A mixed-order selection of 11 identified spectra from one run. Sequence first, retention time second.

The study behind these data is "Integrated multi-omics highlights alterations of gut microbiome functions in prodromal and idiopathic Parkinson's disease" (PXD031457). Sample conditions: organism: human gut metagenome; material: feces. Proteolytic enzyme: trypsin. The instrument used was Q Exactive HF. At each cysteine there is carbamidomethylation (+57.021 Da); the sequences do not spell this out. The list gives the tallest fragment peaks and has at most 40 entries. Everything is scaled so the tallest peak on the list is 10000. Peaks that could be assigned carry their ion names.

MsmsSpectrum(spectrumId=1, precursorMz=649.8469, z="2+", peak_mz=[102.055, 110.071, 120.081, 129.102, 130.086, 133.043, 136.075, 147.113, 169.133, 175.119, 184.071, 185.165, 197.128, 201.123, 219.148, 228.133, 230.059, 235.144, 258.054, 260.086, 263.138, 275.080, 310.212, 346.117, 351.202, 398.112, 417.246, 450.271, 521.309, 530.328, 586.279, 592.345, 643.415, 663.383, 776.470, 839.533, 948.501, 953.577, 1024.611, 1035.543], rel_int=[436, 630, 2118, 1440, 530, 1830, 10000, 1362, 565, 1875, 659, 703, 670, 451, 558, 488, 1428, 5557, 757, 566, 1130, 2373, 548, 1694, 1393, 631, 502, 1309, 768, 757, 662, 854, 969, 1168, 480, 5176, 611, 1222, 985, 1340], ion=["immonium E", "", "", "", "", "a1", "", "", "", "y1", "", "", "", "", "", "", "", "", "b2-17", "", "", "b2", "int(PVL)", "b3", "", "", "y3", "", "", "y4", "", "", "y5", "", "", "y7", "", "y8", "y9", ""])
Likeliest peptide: CNANPVLLLER, high
RT (min): 83.9

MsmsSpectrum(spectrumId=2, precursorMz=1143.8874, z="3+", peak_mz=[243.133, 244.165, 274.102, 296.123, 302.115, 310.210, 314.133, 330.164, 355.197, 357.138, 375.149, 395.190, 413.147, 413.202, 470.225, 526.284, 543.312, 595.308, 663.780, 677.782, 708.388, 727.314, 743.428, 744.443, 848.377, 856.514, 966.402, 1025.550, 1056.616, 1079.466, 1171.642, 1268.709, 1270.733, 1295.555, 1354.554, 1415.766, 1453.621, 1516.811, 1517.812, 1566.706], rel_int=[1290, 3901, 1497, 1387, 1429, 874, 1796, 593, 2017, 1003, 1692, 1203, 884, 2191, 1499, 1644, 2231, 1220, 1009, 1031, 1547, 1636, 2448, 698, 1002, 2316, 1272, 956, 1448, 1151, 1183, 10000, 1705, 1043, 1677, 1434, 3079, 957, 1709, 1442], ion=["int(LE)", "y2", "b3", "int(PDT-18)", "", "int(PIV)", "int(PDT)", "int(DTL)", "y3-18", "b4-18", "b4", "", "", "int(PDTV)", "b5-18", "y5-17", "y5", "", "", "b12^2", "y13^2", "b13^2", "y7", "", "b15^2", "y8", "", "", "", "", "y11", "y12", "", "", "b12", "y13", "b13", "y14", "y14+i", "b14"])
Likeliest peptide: TGDTLCDEDHPIVLESMTFPDTVISIAVEPK, high
RT (min): 123.6

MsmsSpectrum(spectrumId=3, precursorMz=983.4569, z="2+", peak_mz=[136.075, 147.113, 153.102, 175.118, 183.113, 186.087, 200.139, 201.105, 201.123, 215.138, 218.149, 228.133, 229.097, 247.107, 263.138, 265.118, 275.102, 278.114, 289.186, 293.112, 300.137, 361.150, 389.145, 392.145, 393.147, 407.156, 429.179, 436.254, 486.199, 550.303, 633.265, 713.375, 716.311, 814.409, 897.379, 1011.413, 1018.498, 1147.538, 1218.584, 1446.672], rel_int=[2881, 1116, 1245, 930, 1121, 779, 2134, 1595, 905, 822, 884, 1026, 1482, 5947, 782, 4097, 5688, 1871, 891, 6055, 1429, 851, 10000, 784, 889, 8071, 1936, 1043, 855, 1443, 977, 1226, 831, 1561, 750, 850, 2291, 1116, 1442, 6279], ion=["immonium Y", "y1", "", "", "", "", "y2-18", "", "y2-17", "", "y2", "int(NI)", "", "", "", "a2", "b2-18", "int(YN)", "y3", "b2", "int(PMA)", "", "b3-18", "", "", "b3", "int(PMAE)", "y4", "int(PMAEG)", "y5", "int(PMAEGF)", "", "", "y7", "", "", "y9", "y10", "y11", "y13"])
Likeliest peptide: EYNIPMAEGFTYNFAAK, high
RT (min): 106.0

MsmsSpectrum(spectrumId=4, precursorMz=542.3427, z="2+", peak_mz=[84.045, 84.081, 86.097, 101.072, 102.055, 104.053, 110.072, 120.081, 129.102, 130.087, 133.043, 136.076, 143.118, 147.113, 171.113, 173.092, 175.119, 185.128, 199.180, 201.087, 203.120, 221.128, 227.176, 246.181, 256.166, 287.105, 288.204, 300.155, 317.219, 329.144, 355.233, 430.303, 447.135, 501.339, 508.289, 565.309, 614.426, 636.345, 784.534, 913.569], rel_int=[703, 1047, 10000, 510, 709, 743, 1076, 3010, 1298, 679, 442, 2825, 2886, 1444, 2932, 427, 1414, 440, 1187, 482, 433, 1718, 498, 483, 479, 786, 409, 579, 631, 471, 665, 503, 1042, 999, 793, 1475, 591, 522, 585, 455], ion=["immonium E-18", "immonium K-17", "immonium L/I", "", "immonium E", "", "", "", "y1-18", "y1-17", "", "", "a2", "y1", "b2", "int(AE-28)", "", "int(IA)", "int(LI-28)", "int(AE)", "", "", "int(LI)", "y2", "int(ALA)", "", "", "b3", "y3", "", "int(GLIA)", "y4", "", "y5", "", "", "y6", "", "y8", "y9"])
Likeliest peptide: VAEGLIALAVK, high
RT (min): 87.2

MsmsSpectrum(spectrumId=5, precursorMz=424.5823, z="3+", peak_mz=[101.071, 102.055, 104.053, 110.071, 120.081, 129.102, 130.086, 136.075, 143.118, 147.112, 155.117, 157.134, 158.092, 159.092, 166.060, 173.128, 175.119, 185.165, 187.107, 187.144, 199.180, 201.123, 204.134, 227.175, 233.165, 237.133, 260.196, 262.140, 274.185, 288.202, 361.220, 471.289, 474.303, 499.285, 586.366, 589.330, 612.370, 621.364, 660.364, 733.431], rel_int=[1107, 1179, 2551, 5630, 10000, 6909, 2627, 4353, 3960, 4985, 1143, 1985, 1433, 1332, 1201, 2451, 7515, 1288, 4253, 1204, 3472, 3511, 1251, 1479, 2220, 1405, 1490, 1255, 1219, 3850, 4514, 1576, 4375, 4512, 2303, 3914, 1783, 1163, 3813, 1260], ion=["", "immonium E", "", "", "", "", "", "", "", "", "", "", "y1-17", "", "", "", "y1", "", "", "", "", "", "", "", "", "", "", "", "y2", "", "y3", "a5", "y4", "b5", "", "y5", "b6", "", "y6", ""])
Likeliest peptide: KAEGIIADLSVR, high
RT (min): 73.2

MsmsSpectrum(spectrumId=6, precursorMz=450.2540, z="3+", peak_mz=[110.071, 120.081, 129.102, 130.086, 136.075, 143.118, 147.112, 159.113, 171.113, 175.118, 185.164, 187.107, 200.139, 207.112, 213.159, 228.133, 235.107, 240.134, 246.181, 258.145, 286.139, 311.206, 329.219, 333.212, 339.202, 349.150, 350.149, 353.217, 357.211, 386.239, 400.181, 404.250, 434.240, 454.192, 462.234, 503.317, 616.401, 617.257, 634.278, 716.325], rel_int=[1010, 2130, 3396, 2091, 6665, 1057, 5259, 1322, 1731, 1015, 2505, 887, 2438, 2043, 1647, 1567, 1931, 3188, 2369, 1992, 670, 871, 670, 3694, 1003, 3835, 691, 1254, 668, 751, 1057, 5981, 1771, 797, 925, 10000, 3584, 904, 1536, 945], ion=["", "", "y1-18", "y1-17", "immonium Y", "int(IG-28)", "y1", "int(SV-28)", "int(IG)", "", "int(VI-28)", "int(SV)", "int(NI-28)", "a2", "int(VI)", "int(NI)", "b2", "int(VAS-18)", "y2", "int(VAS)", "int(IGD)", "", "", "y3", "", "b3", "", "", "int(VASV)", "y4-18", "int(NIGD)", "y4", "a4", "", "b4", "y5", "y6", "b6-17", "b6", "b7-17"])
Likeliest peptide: YANIGDVIVASVK, high
RT (min): 94.5

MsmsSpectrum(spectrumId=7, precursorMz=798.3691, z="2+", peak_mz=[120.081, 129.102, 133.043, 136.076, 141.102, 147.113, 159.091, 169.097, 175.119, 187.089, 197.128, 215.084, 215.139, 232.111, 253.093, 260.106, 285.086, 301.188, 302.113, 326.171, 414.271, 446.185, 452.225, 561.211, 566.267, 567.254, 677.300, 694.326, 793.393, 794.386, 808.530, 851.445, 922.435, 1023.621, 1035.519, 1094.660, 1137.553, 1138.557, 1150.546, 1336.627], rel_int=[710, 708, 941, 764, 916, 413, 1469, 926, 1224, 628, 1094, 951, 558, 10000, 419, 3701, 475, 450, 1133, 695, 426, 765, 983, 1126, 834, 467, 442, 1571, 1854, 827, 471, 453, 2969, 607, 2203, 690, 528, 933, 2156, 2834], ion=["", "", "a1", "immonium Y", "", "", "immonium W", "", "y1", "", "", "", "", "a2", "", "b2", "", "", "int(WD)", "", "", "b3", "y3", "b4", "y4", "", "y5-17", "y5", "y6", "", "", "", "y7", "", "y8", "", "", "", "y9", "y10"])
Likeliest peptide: CVWDIEVQNNYR, high
RT (min): 80.9

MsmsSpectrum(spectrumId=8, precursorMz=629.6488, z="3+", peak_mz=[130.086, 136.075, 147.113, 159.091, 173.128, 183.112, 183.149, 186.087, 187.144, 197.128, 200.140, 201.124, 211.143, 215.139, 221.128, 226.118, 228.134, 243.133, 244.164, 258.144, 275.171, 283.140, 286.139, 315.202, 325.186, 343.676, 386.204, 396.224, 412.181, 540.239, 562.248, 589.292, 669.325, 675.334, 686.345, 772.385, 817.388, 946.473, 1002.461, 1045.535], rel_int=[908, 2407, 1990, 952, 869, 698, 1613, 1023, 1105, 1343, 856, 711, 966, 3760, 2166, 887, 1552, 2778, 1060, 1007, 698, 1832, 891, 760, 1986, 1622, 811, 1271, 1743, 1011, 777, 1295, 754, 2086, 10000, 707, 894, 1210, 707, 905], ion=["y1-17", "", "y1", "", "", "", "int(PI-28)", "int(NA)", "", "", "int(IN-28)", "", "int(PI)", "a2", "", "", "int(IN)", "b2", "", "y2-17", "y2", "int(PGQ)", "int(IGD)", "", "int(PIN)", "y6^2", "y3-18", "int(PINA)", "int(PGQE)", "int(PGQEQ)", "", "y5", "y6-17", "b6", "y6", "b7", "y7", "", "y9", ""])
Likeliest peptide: LEIGDFPINAMPGQEQK, high
RT (min): 101.1

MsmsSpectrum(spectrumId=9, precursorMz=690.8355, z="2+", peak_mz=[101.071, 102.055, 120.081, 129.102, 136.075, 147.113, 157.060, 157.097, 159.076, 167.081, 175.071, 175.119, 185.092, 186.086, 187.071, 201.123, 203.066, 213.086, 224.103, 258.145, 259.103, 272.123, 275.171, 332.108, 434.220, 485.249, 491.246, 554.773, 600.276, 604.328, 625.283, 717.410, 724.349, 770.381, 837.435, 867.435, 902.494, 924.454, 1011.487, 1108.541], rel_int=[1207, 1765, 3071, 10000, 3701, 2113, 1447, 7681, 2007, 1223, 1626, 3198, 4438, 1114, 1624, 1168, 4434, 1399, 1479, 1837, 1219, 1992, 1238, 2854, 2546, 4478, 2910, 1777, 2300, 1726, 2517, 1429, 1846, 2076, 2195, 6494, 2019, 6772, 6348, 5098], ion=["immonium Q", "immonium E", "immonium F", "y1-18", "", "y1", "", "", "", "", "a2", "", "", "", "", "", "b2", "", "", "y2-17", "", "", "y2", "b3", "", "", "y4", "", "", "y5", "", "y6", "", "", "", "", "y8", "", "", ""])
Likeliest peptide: SDEFGQLLSEQK, high
RT (min): 75.0

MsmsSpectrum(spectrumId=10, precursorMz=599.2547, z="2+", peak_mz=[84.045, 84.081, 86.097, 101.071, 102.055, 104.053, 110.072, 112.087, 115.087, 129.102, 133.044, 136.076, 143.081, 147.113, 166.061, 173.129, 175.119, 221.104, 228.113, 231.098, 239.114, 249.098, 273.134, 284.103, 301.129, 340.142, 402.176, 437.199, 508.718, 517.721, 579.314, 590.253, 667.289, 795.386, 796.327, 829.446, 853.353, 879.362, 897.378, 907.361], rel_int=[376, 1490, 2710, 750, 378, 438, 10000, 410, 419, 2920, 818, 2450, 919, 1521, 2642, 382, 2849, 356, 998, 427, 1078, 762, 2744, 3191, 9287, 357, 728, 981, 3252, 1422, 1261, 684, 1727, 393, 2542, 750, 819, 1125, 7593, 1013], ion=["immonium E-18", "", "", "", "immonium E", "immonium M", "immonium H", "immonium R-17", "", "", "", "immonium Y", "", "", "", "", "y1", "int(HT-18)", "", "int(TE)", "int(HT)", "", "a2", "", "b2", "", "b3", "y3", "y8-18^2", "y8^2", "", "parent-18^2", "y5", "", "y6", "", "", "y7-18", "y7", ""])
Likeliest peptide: YHTETEMMR, high
RT (min): 31.2

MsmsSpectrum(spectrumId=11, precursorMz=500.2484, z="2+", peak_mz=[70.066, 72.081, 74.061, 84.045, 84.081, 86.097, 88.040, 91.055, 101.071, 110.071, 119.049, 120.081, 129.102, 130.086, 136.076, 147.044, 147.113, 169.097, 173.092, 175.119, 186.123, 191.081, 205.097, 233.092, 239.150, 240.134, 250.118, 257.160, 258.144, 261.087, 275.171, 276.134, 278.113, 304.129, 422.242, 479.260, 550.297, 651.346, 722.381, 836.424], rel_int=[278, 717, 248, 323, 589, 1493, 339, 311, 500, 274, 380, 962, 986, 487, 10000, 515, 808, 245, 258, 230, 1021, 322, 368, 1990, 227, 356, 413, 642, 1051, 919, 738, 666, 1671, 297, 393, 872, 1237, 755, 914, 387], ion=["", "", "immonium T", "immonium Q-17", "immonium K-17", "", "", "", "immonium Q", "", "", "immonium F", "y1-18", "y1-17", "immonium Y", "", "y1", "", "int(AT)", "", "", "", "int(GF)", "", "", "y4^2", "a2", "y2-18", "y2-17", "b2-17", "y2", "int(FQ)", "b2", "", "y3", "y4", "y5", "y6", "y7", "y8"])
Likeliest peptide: YNATAGFQK, high
RT (min): 34.7